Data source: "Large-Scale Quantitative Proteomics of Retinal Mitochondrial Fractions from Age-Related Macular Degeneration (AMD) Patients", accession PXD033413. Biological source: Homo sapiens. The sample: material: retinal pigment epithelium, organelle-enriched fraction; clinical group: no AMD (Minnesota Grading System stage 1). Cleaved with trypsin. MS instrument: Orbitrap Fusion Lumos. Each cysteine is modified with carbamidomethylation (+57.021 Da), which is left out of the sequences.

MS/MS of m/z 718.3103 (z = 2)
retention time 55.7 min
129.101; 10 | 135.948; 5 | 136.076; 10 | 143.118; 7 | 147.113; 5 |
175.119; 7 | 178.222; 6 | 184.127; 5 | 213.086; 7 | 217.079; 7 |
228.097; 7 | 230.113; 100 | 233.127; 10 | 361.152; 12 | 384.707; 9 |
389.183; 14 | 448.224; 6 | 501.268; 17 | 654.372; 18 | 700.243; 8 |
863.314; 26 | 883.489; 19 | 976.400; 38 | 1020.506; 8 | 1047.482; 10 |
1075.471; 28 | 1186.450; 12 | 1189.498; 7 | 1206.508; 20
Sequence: SHGSESDYIVMPN
Probability correct: 90%
Modified residues: none
Chemical formula: C60H90N16O23S
Theoretical neutral mass: 1434.6085 Da
Error: -1.7 ppm
Matched intensity: 55%
Backbone bonds with an ion: 4 of 12
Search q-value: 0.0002
Cleavage: one end was not made by the enzyme
Stretches of unproven order: S1-Y8, P12-N13
Identified fragments: {"imm. Y": 136.076, "y2-NH3": 213.086, "y2": 230.113, "y3": 361.152, "b8": 863.314, "b9": 976.400, "b10": 1075.471, "b11": 1206.508}